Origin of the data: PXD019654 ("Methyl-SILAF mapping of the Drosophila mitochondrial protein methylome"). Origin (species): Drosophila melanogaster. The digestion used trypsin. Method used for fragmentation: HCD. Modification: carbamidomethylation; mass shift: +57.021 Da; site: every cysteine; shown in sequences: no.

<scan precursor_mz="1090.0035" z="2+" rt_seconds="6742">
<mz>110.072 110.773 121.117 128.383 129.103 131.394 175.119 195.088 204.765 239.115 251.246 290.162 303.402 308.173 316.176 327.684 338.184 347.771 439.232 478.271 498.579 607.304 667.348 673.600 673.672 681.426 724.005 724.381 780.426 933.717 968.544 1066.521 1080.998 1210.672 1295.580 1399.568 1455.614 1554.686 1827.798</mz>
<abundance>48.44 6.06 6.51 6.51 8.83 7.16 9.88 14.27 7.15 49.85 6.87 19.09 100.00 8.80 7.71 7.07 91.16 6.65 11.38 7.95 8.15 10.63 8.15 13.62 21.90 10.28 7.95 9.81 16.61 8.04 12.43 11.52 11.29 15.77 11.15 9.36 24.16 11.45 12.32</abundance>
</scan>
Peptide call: HTLSWVCNDNGDITLDYR [very high, 99%]
Modified residues: only the fixed ones; Monoisotopic mass: 2177.9800 Da; Mass error: +5.7 ppm; Intensity explained: 52%; Protein match: Succinate dehydrogenase [ubiquinone] flavoprotein subunit, mitochondrial (SdhA, Q94523); Organism: Drosophila melanogaster; Precursor neutral mass: 2177.992 Da; Residues whose order the peaks leave open: H1-T2, N8-D9, N10-D12, T14-D16
Labelled peaks:
- y1+, 175.12
- y2+, 338.18
- y5+, 667.35
- y6+, 780.43
- y9+, 1066.52
- y11+, 1295.58
- y12+, 1455.61
- y13+, 1554.69
- y15+, 1827.80
- b2+, 239.12
- b4+, 439.23
- b6+, 724.38
- b12+, 1399.57
- b5-H2O+, 607.30
- prec-H2O++, 1081.00
- imm H, 110.07